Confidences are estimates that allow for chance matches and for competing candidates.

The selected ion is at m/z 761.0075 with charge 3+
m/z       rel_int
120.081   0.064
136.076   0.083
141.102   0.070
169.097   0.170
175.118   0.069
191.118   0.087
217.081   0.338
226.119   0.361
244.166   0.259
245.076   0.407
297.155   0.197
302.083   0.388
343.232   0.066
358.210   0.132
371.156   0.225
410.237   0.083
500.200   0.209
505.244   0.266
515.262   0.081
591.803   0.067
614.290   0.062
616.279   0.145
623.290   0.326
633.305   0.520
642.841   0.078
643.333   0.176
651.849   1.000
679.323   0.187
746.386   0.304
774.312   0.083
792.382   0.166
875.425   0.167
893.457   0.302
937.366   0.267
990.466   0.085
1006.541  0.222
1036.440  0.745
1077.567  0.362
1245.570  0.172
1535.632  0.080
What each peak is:
120.081,F immonium
136.076,Y immonium
141.102,PA-CO internal
169.097,PA internal
217.081,a2
244.166,y2
245.076,b2
358.210,y3
371.156,PASD internal
500.200,PASDE internal
505.244,y4
614.290,y11-H2O^2
616.279,y5-NH3
623.290,y11^2
633.305,y5
746.386,y6
774.312,b7
875.425,y7
937.366,b8
990.466,y8
1036.440,b9
1245.570,y11
1535.632,b14
Best match: DEGTSFHYVPASDEIQM(+15.99)NPK
Assignment confidence: 99%
PTMs: oxidation on M17; Bond coverage: 11 of 19
Probably mixed in: AFPQALTISSQTEK/2 at m/z 760.90, with b5 515.262, y6 679.323, y8 893.457, y9 1006.541

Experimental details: The sample: organism: Liquorilactobacillus hordei; strain: TMW 1.1822; material: whole culture cells; treatment: none (single culture); time: 10 hour; medium: water kefir medium. The digesting enzyme was trypsin. Fragmentation: HCD; instrument: Q Exactive HF.